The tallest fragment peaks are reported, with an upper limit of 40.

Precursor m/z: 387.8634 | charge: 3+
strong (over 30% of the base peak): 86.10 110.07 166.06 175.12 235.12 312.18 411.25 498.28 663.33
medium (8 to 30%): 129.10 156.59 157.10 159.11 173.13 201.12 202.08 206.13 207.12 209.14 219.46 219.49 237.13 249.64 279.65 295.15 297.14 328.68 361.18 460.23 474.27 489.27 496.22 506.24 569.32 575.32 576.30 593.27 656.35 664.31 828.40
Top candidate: PHVGDSASVHR 0.99
Calculated mass: 1160.5687 Da
Mass error: -0.3 ppm
Intensity explained: 66%
Precursor neutral mass: 1160.568 Da
Order not fixed by the main ion series: P1-H2, G4-D5
Identified fragments:
mz,ion
498.28,y4
235.12,b2
312.18,y2
110.07,H immonium
175.12,y1
411.25,y3
828.40,y8
569.32,y5
593.27,b6
506.24,b5
237.13,internal-HV
209.14,internal-HV-CO
249.64,y4²⁺
156.59,y2²⁺
207.12,a2
656.35,y6
664.31,b7
206.13,y3²⁺
157.10,internal-VG
295.15,y2-NH3
297.14,b6²⁺
129.10,internal-VG-CO
328.68,y6²⁺

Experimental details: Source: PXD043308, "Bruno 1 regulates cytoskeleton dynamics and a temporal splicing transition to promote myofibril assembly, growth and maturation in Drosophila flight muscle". Sample species: Drosophila melanogaster. Sample details: material: flight muscle. The protease here was trypsin. Measured on Q Exactive HF (HCD).